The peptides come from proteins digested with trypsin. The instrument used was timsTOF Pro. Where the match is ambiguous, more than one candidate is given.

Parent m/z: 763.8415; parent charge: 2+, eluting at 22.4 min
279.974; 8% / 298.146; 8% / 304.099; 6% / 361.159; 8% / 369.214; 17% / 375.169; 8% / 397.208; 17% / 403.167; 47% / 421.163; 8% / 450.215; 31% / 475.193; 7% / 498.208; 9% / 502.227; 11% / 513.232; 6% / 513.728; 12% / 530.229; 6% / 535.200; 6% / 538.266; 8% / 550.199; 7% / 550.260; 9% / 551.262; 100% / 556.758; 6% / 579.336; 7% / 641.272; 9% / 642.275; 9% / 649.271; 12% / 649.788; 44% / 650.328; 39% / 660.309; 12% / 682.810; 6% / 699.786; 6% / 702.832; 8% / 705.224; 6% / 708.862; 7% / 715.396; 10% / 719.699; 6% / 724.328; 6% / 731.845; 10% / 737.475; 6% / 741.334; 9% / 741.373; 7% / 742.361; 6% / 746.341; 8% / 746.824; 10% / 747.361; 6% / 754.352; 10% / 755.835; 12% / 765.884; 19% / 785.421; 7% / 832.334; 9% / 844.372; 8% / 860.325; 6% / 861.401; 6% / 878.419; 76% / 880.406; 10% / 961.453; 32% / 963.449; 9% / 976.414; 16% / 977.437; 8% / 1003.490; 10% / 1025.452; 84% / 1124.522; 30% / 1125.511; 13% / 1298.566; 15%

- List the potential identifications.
  * VEC[Propionamide]VM[Oxidation]NNVTC[Propionamide]TR	almost certain, 99%

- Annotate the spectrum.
  450.215 -> y3; 551.262 -> y4; 650.328 -> y5; 878.419 -> y7; 1025.452 -> y8; 513.232 -> y8++; 1124.522 -> y9; 1298.566 -> y10; 649.788 -> y10++; 403.167 -> b3; 649.271 -> b5; 961.453 -> y8-CH4SO; 641.272 -> y10-NH3++; 860.325 -> b7-NH3; 375.169 -> a3; 731.845 -> precursor-CH4SO++; 304.099 -> internal EC[Propionamide]; 535.200 -> internal C[Propionamide]VM[Oxidation]N; 550.199 -> internal EC[Propionamide]VM[Oxidation]

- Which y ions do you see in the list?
  y3, y4, y5, y7, y8, y9 and y10.

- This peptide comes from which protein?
  Fatty acid-binding protein 5 (FABP5, Q01469), residues 118 to 129.

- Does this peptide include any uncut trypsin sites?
  The peptide contains none.